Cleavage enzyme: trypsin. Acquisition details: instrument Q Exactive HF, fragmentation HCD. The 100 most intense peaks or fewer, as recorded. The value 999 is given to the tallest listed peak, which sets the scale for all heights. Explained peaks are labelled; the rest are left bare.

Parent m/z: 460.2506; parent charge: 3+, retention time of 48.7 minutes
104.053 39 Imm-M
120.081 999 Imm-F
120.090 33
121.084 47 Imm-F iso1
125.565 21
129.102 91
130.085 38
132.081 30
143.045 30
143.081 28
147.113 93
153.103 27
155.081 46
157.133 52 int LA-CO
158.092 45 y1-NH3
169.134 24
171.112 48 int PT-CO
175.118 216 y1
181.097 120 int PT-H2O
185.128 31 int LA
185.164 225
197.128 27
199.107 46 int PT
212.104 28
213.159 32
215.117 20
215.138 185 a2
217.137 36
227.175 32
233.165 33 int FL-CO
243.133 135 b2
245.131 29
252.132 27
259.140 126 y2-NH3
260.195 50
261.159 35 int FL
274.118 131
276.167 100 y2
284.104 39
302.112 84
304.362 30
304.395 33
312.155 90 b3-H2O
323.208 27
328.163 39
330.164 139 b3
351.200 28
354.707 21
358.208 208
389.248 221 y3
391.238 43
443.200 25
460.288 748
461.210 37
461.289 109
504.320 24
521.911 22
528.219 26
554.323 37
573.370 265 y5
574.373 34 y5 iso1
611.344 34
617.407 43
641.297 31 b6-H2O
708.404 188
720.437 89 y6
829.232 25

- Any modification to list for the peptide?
  No reportable modification.

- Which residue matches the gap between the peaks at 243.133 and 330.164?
  Subtraction gives 87.031, which matches the residue mass of serine (S) (87.032).

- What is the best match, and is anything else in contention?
  LESMPTFLALTR, probability 99%

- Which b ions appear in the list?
  b2 and b3.

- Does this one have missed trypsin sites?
  No site was missed.